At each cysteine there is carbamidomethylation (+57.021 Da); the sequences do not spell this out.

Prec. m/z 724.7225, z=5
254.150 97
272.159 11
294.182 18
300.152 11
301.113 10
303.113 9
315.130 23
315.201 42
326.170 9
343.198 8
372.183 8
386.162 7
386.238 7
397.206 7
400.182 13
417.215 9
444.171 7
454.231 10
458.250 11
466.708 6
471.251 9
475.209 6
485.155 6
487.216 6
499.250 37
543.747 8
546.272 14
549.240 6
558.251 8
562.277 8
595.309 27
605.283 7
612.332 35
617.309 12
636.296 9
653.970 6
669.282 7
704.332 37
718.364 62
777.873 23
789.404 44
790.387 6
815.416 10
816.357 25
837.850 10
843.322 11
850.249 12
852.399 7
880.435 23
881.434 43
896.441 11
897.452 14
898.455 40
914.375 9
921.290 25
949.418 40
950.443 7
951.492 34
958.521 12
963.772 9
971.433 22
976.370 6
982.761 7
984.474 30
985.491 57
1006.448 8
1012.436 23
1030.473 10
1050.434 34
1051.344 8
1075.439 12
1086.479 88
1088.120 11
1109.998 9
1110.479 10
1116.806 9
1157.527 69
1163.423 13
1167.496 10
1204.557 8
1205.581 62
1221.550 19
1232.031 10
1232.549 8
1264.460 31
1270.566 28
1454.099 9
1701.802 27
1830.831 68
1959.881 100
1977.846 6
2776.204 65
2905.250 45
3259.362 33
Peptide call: VTAAQDEEGGAKEDCVEEFFHLAHCATACAAPK
Probability correct: 0.99
Not ruled out: none
Modifications: only the fixed ones
Monoisotopic mass: 3618.5814 Da
Precursor mass error: -1.4 ppm
Intensity explained: 55%
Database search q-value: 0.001
Observed mass: 3618.576 Da
Interpreted peaks:
mz,ion
1959.881,y17
254.150,b3-H2O
1086.479,y10
1157.527,b12
1830.831,y16
2776.204,y25
718.364,y7
2905.250,y26
789.404,y8
315.201,y3
949.418,y9
704.332,y13^2
1050.434,y28^3
3259.362,y29-H2O
1701.802,y15
777.873,y14^2
315.130,internal-AQD
1012.436,b11-NH3
971.433,y17-H2O^2
546.272,y5
617.309,y6
272.159,b3
1232.031,b22^2
1167.496,y20^2
454.231,b5-NH3
471.251,b5
303.113,internal-ACA
1116.806,y30^3
1109.998,y19^2
543.747,y10^2
343.198,b4
386.162,internal-AAQD
444.171,internal-AQDE
386.238,y4
653.970,y17^3
466.708,y9-NH3^2
475.209,y9^2

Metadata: Species: Verticillium dahliae JR2. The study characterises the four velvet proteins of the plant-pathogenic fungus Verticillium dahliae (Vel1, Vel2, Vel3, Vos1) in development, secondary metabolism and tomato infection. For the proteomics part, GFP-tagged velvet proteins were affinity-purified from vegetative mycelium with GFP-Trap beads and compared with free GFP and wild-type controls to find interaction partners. Sample conditions: strain: JR2; material: mycelium; medium: potato dextrose medium; time: 72 h growth; extract: GFP-Trap affinity pull-down. Peptides were produced with trypsin as the protease. MS/MS acquired on Q Exactive HF. These are deconvoluted peaks, so an ion of higher charge, the precursor included, can appear at its 1+ m/z.